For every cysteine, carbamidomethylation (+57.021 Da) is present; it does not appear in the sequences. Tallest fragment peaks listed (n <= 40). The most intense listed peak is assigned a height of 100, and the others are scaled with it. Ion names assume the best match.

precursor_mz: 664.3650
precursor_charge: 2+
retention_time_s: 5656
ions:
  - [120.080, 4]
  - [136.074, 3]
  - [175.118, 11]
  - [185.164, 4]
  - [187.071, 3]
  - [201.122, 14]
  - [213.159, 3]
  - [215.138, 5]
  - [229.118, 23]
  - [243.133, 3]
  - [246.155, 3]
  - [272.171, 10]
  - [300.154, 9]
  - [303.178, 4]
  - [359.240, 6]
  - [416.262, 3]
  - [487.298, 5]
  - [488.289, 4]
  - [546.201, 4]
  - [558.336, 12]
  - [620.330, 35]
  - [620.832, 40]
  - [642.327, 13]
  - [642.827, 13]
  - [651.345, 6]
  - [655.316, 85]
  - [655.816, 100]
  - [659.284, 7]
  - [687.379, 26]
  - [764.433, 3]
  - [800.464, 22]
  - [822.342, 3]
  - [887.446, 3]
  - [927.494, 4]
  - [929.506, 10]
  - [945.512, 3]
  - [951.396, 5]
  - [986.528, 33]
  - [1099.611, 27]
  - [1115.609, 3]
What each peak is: 986.53 [y9]; 1099.61 [y10]; 687.38 [y6]; 229.12 [b2]; 800.46 [y7]; 201.12 [a2]; 558.34 [y5]; 175.12 [y1]; 929.51 [y8]; 300.15 [int(ELG)]; 487.30 [y4]; 303.18 [y2]; 416.26 [y3]
Top hit: VELGEIEAALQR (very high)
PTMs: none
Intensity explained: 35%
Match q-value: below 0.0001
From protein: Phenyloxazoline synthase MbtB (mbtB, P9WQ63)
Position in protein: 955-966
Stretches of unproven order: V1-E2

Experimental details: The sample was sourced from Mycobacterium tuberculosis H37Rv. The protease here was trypsin. Run on Orbitrap Eclipse.